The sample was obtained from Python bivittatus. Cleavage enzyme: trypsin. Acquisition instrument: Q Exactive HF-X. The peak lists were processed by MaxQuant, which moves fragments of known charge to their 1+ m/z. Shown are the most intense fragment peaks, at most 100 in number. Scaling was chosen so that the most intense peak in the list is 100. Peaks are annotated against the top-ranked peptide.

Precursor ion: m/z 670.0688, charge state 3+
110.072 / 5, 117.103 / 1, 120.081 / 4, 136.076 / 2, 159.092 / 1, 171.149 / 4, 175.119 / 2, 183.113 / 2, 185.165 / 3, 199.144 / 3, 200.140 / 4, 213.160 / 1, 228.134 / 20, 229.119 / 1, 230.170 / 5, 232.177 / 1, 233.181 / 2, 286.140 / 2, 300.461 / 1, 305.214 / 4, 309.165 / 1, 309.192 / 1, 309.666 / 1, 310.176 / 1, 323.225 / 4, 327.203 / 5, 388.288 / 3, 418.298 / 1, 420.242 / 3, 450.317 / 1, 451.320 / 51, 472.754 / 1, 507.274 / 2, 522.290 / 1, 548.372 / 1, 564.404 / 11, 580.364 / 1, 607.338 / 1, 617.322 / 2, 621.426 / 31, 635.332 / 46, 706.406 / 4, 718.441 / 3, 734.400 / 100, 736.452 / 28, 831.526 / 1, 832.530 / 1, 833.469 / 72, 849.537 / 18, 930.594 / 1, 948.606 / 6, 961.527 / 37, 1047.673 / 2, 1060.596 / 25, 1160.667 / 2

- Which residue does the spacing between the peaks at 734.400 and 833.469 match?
  The gap is 99.069, which matches valine (V), residue mass 99.068.

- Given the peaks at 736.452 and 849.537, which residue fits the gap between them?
  Gap of 113.085 observed, consistent with residue mass 113.084 for leucine or isoleucine (L/I).

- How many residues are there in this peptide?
  13 residues.

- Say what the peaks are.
  451.320 y1 +K(+304.21); 564.404 y2 +L; 621.426 y3 +G; 736.452 y4 +D; 849.537 y5 +L; 948.606 y6 +V; 1047.673 y7 +V; 420.242 b1 +(+304.21)-D; 507.274 b2 +S; 635.332 b3 +Q; 734.400 b4 +V; 833.469 b5 +V; 961.527 b6 +Q; 1060.596 b7 +V; 718.441 y4-18; 831.526 y5-18; 930.594 y6-18; 617.322 b3-18; 607.338 a3; 706.406 a4; 171.149 int VV-28; 185.165 int VL-28; 199.144 int VV; 200.140 int QV-28; 213.160 int VL; 228.134 int QV; 229.119 int LD; 286.140 int LDG; 327.203 int QVV; 305.214 intact tag

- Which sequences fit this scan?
  (+304.21)-DSQVVQVVLDGLK(+304.21), almost certain, 99%

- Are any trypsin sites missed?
  No, none.